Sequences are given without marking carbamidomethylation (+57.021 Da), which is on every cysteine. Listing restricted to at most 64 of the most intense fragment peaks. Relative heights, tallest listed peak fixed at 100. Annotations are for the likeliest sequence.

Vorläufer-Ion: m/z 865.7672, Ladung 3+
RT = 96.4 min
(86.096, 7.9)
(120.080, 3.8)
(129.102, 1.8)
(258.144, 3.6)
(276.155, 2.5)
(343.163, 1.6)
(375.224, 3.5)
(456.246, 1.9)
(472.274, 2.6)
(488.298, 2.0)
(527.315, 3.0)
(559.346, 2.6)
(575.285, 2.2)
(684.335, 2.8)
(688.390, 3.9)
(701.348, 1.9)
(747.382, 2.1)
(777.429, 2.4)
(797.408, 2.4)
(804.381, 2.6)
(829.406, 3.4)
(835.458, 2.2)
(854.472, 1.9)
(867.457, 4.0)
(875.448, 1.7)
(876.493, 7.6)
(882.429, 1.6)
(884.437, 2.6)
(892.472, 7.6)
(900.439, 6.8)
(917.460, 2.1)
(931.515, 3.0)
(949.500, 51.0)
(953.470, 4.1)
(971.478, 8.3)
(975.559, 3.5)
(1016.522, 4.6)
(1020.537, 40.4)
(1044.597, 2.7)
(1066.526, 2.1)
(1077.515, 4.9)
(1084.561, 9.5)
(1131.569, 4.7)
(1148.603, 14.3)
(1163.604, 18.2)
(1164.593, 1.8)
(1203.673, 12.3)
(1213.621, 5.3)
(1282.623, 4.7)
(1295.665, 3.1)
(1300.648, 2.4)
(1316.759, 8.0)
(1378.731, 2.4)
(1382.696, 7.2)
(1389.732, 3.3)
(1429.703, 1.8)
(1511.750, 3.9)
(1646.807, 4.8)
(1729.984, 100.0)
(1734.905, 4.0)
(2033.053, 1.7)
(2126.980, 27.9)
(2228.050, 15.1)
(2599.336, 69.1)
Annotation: 276.16 = y_2 | 375.22 = y_3 | 559.35 = y_5 | 688.39 = y_6 | 835.46 = y_7 | 892.47 = y_8 | 949.50 = y_9 | 1020.54 = y_10 | 1148.60 = y_11 | 1295.67 = y_12 | 1382.70 = y_13 | 1511.75 = y_14 | 701.35 = b_8 | 829.41 = b_9 | 900.44 = b_10 | 971.48 = b_11 | 1084.56 = b_12 | 1213.62 = b_13 | 1300.65 = b_14 | 1646.81 = b_17 | 129.10 = y_1-H2O | 258.14 = y_2-H2O | 875.45 = y_8-NH3 | 1131.57 = y_11-NH3 | 882.43 = b_10-H2O | 953.47 = b_11-H2O | 1282.62 = b_14-H2O | 1429.70 = b_15-H2O | 343.16 = int. TSPG | 86.10 = immonium L/I | 120.08 = immonium F
Top candidate: VTSPGGTTQAAIESFQAGGFEALVEK
Est. probability: 0.99
PTMs: none; Elemental formula: C114H179N29O40; Precursor error: -2.6 ppm; Share of listed intensity explained: 40%; Bond coverage: 16 of 25; Order taken from the database: V1-T8, A22-L23, E25-K26
Likely co-fragmented peptide: DLGKIDLVVYSLAAPR (2+), giving 777.43 = y_7 | 876.49 = y_8 | 975.56 = y_9 | 1203.67 = y_11 | 1316.76 = y_12

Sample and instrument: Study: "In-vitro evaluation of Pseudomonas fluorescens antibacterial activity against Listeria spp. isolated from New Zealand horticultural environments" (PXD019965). The specimen is from Pseudomonas fluorescens. Pseudomonas fluorescens isolates from an apple packhouse that inhibit Listeria on solid media were profiled by whole-cell lysate proteomics to compare secretion system proteins, especially the type VI secretion system, among strains. Four strains were analysed. Experimental condition: material: cells; medium: BHI broth; time: 24 h growth; extract: whole-cell lysate, tryptic digest. Protein digestion was performed with trypsin. MS used: TripleTOF 6600.